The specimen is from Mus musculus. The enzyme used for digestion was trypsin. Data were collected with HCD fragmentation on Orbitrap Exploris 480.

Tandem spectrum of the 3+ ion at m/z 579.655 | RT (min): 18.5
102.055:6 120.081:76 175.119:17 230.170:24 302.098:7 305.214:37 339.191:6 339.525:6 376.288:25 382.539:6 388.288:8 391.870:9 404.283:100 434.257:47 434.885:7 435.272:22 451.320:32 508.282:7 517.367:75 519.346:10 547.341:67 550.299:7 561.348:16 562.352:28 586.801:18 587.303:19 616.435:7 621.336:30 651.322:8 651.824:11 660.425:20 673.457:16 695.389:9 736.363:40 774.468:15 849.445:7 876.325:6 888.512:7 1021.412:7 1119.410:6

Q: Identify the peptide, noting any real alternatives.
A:
#1 (tmtpro)-ELINNLDADFLR	0.99

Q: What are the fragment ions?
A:
mz,ion
102.06,Imm-E
120.08,Imm-F
175.12,y1
302.10,internal-DAD
305.21,cleaved tag
434.26,b1
435.27,y3
519.35,a2
547.34,b2
550.30,y4
586.80,y10-H2O(2+)
587.30,y10-NH3(2+)
621.34,y5
660.43,b3
736.36,y6
774.47,b4
849.45,y7
888.51,b5

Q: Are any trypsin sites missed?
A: No.

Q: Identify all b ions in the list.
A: b1, b2, b3, b4 and b5.